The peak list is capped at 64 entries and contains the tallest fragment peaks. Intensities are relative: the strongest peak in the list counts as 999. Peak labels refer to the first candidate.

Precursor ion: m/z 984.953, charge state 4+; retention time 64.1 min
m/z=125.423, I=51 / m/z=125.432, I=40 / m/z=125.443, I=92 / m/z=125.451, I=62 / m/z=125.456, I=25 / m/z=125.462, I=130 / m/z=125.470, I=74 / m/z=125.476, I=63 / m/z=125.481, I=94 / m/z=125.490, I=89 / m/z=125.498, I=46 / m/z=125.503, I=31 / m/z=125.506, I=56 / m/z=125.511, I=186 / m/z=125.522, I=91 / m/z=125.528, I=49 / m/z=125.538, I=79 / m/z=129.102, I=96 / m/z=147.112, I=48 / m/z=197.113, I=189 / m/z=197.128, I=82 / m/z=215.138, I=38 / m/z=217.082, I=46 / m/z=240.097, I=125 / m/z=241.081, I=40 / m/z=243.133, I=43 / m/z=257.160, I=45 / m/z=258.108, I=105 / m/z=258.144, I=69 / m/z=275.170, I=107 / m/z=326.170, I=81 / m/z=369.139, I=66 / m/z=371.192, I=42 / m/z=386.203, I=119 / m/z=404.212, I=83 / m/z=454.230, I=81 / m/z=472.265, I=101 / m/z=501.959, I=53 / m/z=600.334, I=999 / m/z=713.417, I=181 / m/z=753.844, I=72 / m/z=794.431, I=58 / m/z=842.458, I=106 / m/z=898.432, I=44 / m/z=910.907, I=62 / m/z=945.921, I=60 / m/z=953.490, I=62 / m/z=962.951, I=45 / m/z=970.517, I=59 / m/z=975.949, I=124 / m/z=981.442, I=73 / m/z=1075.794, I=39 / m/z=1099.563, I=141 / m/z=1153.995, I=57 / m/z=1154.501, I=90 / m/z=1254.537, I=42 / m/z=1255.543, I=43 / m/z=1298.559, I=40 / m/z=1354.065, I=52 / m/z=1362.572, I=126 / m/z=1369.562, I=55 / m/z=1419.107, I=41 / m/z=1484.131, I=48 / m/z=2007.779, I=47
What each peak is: 147.112 y1 +K | 275.170 y2 +Q | 404.212 y3 +E | 600.334 y5 +PV | 713.417 y6 +I | 842.458 y7 +E | 970.517 y8 +Q | 1099.563 y9 +E | 794.431 b7 | 753.844 b13²⁺ | 945.921 b17²⁺ | 981.442 b18²⁺ +A | 1153.995 b21²⁺ +SEE | 1254.537 b23²⁺ +SN | 1362.572 b25²⁺ +SE | 1419.107 b26²⁺ +I | 129.102 y1-H2O | 257.160 y2-H2O | 258.144 y2-NH3 | 386.203 y3-H2O | 953.490 y8-NH3 | 1354.065 b25-NH3²⁺ | 197.128 int(PV) | 215.138 int(EI-CO) | 217.082 int(SE) | 240.097 int(EQ-H2O) | 243.133 int(EI) | 258.108 int(EQ) | 326.170 int(PVE) | 371.192 int(IEQ) | 454.230 int(PVEQ) | 1154.501 b21²⁺ M+1
Matches:
#1 LKNGFPHPEPDC[+57.0215]NPSEAASEESNSEIEQEIPVEQK picked at isotope +1 (prob. 90%)
Modified residues: carbamidomethylation on C12 | Calculated monoisotopic mass: 3934.7803 Da | Intensity explained: 60% | Neutral mass: 3935.783 Da (M+1 peak)

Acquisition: Material from Homo sapiens was analysed. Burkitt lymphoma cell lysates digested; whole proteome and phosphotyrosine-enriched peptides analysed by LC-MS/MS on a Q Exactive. Recorded for this sample: material: Burkitt lymphoma cells; extract: whole proteome; method: Q Exactive LC-MS/MS. Protease used: trypsin. Fragmentation = HCD.